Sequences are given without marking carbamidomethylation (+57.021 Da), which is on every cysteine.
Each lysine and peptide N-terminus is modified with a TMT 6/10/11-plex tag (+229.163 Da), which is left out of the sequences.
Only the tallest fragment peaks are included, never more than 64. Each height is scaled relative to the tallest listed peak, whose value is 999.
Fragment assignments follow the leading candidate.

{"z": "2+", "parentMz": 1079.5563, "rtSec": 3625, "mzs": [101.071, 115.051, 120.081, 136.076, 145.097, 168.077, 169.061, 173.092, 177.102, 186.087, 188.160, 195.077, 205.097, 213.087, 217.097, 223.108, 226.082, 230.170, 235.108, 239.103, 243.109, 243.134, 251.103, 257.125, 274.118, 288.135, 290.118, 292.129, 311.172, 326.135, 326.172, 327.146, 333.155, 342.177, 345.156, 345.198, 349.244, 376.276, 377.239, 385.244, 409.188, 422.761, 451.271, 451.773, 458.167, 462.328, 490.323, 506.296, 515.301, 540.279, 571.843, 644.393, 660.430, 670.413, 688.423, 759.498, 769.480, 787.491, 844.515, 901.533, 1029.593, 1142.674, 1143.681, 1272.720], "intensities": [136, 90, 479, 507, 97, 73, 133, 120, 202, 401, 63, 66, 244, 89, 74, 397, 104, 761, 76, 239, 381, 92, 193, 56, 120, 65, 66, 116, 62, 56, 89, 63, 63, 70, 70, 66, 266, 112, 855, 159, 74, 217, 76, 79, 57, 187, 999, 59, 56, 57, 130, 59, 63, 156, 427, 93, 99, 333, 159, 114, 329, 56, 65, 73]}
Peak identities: y2 = 239.103 | y3 = 326.135 | b1 = 377.239 | b2 = 490.323 | b4 = 688.423 | b5 = 787.491 | b6 = 844.515 | b7 = 901.533 | b8 = 1029.593 | b9 = 1142.674 | b4-H2O = 670.413 | b5-H2O = 769.480 | a1 = 349.244 | a2 = 462.328 | a4 = 660.430 | a5 = 759.498 | GG internal = 115.051 | TA-CO internal = 145.097 | TA internal = 173.092 | GF-CO internal = 177.102 | GQ internal = 186.087 | GF internal = 205.097 | FS-H2O internal = 217.097 | SY-CO internal = 223.108 | FS internal = 235.108 | GGQ internal = 243.109 | LE internal = 243.134 | SY internal = 251.103 | AGQ internal = 257.125 | GFS-H2O internal = 274.118 | GFS internal = 292.129 | QGF internal = 333.155 | VGGQ internal = 342.177 | PTVGGQ internal = 540.279 | imm(Q) = 101.071 | imm(F) = 120.081 | imm(Y) = 136.076 | whole tag = 230.170 | b9 13C = 1143.681
Candidate sequences:
1. FLPTVGGQLETAGQGFSYG (high)
Modified residues: only the fixed ones
Theoretical neutral mass: 2157.0945 Da
Mass error: +1.6 ppm
Intensity explained: 81%
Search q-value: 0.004
Specificity: one end was not made by the enzyme

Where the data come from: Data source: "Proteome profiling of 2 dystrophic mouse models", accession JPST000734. Sampled organism(s): Mus musculus. The sample: strain: C57BL/6 background; material: tibialis anterior muscle; health: mixed: healthy and Duchenne muscular dystrophy models; time: 16 weeks of age; multiplexed genotypes: wild type, mdx, mdx52 (3 mice each); fraction: IEF fraction 20. Proteolysis: trypsin. Run on Q Exactive, fragmented with HCD.